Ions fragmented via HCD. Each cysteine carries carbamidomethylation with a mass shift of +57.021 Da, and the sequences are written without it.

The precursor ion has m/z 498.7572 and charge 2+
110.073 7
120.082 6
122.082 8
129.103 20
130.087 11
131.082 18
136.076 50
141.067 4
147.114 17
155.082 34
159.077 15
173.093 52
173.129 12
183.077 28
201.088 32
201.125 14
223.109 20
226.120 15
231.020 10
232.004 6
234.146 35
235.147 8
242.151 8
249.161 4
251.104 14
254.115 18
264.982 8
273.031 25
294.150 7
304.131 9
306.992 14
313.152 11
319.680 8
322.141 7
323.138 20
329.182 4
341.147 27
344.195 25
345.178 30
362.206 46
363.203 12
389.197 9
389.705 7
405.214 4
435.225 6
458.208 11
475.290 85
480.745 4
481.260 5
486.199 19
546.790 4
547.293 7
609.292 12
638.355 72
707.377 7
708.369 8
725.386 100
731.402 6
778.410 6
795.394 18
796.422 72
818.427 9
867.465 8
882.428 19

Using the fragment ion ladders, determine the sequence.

Since the precursor at m/z 498.7572 has charge 2+, its neutral mass is 995.500 Da.

y ladder from the C-terminus, baseline water + proton = 19.018:
y1 147.114: +128.096 = K
y2 234.146: +87.032 = S
y3 362.206: +128.060 = Q
y4 475.290: +113.084 = L/I
y5 638.355: +163.065 = Y
y6 725.386: +87.031 = S
y7 796.422: +71.036 = A
y8 867.465: +71.043 = A
From the last y ion to the intact peptide (MH+): 129.04 = E

The peptide that matches is EAASYIQSK, with a calculated mass of 995.492 Da. These steps cannot tell L from I.

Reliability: 99%
Interpreted peaks: y6 725.386, y4 475.290, y7 796.422, y5 638.355, a2 173.093, imm Y 136.076, y3 362.206, y2 234.146, b2 201.088, y3-NH3 345.178, b2-H2O 183.077, b4-H2O 341.147, y3-H2O 344.195, y1-H2O 129.103, int SY-CO 223.109, int AS-CO 131.082, b3-H2O 254.115, y1 147.114, int AS 159.077, int SY 251.104, y1-NH3 130.087, int ASY-H2O 304.131, y8 867.465, int IQ 242.151, y5^2+ 319.680, y6-H2O 707.377, int ASY 322.141, y7-H2O 778.410, int ASYI 435.225, int YIQ 405.214, int AS-H2O 141.067, int IQS 329.182